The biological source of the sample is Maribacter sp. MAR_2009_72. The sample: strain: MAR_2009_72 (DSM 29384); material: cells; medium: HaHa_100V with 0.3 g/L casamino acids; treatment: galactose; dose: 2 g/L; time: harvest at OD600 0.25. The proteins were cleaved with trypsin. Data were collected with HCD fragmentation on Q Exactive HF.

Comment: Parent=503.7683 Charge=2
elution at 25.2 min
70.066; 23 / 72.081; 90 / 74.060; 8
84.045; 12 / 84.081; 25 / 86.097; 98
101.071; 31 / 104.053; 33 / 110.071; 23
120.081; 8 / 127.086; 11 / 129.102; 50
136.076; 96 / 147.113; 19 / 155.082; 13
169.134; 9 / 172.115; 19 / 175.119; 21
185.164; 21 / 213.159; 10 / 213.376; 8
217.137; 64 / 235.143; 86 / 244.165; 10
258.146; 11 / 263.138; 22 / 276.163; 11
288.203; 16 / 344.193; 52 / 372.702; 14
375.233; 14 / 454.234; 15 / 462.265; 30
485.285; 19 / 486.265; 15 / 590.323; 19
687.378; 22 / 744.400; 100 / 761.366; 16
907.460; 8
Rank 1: VYGPQSVTR 0.99
Modified residues: none; Elemental formula: C44H71N13O14; Calculated mass: 1005.5243 Da; Precursor error: -2.3 ppm; Matched intensity: 59%; Bonds covered: 8 of 8; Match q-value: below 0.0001; Neutral mass: 1005.522 Da
Assigned peaks:
70.07	immonium P
72.08	immonium V
74.06	immonium T
84.05	immonium Q-NH3
101.07	immonium Q
127.09	GP-CO internal
136.08	immonium Y
155.08	GP internal
175.12	y1
235.14	a2
263.14	b2
276.16	y2
344.19	y6++
372.70	y7++
375.23	y3
454.23	y8++
462.27	y4
590.32	y5
687.38	y6
744.40	y7
907.46	y8